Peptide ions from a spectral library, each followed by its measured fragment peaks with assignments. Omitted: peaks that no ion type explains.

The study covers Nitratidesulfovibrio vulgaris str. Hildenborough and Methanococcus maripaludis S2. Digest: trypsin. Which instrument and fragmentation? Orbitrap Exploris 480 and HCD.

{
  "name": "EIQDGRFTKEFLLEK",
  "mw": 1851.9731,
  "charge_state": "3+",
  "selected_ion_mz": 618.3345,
  "peaks": [[101.071,196,"imm. Q"],[102.055,131,"a1"],[120.081,86,"imm. F"],[129.102,297,"y1-H2O"],[130.087,172,"y1-NH3"],[147.113,253,"y1"],[215.140,892,"a2"],[225.124,123,"b2-H2O"],[243.135,114,"b2"],[258.145,171,"y2-H2O"],[276.156,163,"y2"],[353.183,74,"b3-H2O"],[389.240,171,"y3"],[502.325,70,"y4"],[593.802,95,"b10-H2O++"],[612.331,364,"prec-H2O+++"],[649.393,120,"y5"],[684.389,356,"y11++"],[723.876,60,"b12-H2O++"],[724.372,65,"b12-NH3++"],[741.903,537,"y12++"],[778.435,146,"y6"],[797.420,315,"y13-NH3++"],[805.933,999,"y13++"],[862.474,70,"y14++"],[929.449,84,"b8-H2O"]]
}
Chance of being right: 99%

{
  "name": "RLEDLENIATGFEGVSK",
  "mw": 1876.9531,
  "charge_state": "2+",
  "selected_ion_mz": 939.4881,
  "peaks": [[120.081,313,"imm. F"],[129.103,484,"y1-H2O"],[130.087,123,"y1-NH3"],[147.113,301,"y1"],[216.135,173,"y2-H2O"],[234.146,999,"y2"],[333.214,145,"y3"],[390.237,751,"y4"],[399.239,137,"b3"],[514.265,754,"b4"],[519.280,335,"y5"],[527.783,130,"b9++"],[597.813,303,"b11-H2O++"],[666.348,202,"y6"],[723.371,355,"y7"],[756.394,293,"b6"],[773.389,153,"b14++"],[824.418,345,"y8"],[870.437,339,"b7"],[895.459,381,"y9"],[930.484,743,"prec-H2O++"],[955.530,252,"a8"],[983.521,652,"b8"],[1054.559,745,"b9"],[1122.578,152,"y11"],[1155.606,461,"b10"],[1212.624,450,"b11"],[1359.691,305,"b12"],[1364.709,332,"y13"],[1488.744,479,"b13"],[1545.765,375,"b14"],[1616.835,195,"a15"],[1644.836,454,"b15"]]
}
Chance of being right: 99%